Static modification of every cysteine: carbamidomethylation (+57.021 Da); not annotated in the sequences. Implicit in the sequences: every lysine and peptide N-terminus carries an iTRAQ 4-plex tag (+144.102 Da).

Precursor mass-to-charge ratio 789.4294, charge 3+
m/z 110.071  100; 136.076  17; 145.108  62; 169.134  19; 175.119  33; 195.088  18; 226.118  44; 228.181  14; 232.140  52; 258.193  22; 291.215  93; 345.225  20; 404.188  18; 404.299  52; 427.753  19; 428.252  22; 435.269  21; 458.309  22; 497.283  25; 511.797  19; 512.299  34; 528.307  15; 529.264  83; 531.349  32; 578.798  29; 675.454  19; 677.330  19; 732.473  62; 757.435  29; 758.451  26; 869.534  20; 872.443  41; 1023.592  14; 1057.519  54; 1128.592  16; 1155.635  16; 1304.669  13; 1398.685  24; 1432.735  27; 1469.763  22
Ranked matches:
1) IMRPDDANVAGNVHGGTILK 99%
Modified residues: only the fixed ones
Theoretical neutral mass: 2365.2780 Da
Precursor error: -4.9 ppm
Share of listed intensity explained: 56%
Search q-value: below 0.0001
Taxon: Mus musculus
Peak identities: imm(H) at 110.071; y1 at 291.215; b8^2 at 529.264; y6 at 732.473; intact tag at 145.108; b8 at 1057.519; y2 at 404.299; b6 at 872.443; b9^2 at 578.798; b12 at 1398.685; b1 at 258.193; y7^2 at 435.269; y7 at 869.534; y5 at 675.454; internal HG at 195.088; b3-NH3 at 528.307

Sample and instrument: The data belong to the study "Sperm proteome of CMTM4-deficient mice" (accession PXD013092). Sample from Mus musculus. Recorded for this sample: material: sperm; itraq mix: Cmtm4 knockout and wild type. Cleaved with trypsin. Analysis was carried out on Q Exactive.